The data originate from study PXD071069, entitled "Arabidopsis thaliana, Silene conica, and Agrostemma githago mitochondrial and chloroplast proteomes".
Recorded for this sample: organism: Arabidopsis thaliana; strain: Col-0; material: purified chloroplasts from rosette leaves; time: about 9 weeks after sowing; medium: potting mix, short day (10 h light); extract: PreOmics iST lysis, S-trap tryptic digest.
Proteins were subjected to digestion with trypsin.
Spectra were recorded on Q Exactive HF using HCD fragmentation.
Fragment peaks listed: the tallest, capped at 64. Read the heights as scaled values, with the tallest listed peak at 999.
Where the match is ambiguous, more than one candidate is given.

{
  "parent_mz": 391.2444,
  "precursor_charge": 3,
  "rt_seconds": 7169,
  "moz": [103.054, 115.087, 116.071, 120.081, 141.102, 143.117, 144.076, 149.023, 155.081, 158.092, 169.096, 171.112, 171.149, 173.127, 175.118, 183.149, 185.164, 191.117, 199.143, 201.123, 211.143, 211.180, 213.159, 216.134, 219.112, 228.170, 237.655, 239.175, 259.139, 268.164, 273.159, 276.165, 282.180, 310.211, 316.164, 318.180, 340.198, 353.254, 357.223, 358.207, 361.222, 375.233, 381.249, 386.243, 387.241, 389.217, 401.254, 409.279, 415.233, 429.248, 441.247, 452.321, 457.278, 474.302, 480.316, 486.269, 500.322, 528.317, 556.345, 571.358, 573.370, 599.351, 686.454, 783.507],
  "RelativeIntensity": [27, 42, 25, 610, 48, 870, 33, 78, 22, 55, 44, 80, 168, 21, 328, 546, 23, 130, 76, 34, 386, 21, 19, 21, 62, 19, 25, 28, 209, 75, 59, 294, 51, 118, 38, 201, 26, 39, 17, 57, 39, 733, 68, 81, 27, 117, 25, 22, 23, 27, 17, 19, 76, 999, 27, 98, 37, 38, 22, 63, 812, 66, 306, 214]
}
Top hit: GLFAPLVVVTR - 99%
Modified residues: none | Elemental formula: C56H94N14O13 | Share of listed intensity explained: 91% | Cleavages seen: 9 of 10
What each peak is: 120.081 [F immonium]; 141.102 [AP-CO internal]; 143.117 [a2]; 158.092 [y1-NH3]; 169.096 [AP internal]; 171.112 [b2]; 171.149 [VV-CO internal]; 173.127 [VT-CO internal]; 175.118 [y1]; 183.149 [PL-CO internal]; 185.164 [LV-CO internal]; 191.117 [FA-CO internal]; 199.143 [VV internal]; 201.123 [VT internal]; 211.143 [PL internal]; 213.159 [LV internal]; 219.112 [FA internal]; 237.655 [y4^2]; 259.139 [y2-NH3]; 276.165 [y2]; 282.180 [APL internal]; 310.211 [PLV internal]; 316.164 [FAP internal]; 318.180 [b3]; 357.223 [y3-H2O]; 358.207 [y3-NH3]; 361.222 [a4]; 375.233 [y3]; 381.249 [APLV internal]; 389.217 [b4]; 409.279 [PLVV internal]; 429.248 [LFAP internal]; 457.278 [y4-NH3]; 474.302 [y4]; 486.269 [b5]; 556.345 [y5-NH3]; 571.358 [a6]; 573.370 [y5]; 599.351 [b6]; 686.454 [y6]; 783.507 [y7]